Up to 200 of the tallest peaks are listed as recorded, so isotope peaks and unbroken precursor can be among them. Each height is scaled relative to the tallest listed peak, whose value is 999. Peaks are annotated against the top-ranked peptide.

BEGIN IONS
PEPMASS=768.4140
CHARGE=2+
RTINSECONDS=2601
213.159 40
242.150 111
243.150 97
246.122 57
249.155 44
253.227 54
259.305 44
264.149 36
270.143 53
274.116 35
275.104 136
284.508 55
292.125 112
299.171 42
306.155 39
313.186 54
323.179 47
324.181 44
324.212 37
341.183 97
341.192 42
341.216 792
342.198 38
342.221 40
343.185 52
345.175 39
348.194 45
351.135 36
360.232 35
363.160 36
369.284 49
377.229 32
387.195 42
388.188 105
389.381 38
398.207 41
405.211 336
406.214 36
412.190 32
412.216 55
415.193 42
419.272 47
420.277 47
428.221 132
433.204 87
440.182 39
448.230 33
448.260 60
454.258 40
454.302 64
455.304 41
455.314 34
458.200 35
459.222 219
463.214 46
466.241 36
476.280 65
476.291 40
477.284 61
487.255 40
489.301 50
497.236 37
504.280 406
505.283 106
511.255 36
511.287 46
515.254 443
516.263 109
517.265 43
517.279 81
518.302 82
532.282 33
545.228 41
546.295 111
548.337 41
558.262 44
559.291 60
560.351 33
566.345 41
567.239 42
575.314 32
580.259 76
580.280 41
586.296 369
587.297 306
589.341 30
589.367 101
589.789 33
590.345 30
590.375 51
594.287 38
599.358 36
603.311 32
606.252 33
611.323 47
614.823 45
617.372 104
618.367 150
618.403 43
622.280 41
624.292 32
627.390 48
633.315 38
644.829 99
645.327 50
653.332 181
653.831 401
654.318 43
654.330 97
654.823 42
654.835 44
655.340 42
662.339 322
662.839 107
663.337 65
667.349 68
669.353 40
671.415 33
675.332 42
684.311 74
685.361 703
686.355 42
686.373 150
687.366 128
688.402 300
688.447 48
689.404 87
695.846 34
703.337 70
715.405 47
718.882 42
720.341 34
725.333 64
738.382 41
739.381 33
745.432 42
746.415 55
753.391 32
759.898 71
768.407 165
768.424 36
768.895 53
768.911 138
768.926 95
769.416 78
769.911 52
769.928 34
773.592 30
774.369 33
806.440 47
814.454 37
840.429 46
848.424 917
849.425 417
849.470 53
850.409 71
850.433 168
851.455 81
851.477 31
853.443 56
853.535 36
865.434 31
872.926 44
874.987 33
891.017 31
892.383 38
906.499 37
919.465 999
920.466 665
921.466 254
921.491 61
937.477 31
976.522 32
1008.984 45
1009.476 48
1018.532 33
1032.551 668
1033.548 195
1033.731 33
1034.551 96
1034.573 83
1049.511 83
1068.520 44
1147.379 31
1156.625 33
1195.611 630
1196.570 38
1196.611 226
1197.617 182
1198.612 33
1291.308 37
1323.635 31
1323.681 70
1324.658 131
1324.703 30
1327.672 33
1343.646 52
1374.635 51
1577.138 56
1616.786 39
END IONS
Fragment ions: 341.19 (y2 +H(cam)K); 428.22 (y3 +S); 515.25 (y4 +S); 586.30 (y5 +A); 685.36 (y6 +V); 343.19 (y6++); 848.42 (y7 +Y); 919.47 (y8 +A); 1032.55 (y9 +L); 1195.61 (y10 +Y); 1323.68 (y11 +Q); 662.34 (y11++); 718.88 (y12++ +I); 213.16 (b2 +VI); 341.22 (b3 +Q); 504.28 (b4 +Y); 617.37 (b5 +L); 688.40 (b6 +A); 851.46 (b7 +Y); 667.35 (y6-H2O); 589.79 (y10-NH3++); 653.33 (y11-H2O++); 653.83 (y11-NH3++); 487.26 (b4-NH3); 599.36 (b5-H2O); 686.36 (b12-H2O++); 589.37 (a5); 759.90 (prec-NH3++); 242.15 (internal IQ); 345.18 (internal VASS); 348.19 (internal YLA); 405.21 (internal IQY); 511.26 (internal YLAY); 342.22 (b3 isotope); 406.21 (internal IQY isotope); 505.28 (b4 isotope); 590.38 (a5 isotope); 654.33 (y11-NH3++ isotope); 654.84 (y11-NH3++ 2nd isotope); 655.34 (y11-NH3++ 3rd isotope); 662.84 (y11++ isotope); 663.34 (y11++ 2nd isotope); 689.40 (b6 isotope); 849.43 (y7 isotope); 850.43 (y7 2nd isotope); 920.47 (y8 isotope); 921.47 (y8 2nd isotope); 1033.55 (y9 isotope); 1034.55 (y9 2nd isotope); 1196.61 (y10 isotope); 1197.62 (y10 2nd isotope); 1198.61 (y10 3rd isotope)
Likeliest peptide: VIQYLAYVASSH(cam)K (confidence 0.75)
Neutral mass: 1534.813 Da

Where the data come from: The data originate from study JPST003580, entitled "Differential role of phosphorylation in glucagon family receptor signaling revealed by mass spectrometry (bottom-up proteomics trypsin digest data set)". Source organism: Homo sapiens. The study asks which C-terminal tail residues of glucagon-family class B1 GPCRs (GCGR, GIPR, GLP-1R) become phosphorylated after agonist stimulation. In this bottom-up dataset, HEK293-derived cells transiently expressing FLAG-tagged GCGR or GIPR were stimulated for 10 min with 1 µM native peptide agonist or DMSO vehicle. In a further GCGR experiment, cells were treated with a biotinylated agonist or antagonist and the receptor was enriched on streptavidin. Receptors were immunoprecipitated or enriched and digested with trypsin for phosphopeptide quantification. Proteins were subjected to digestion with trypsin.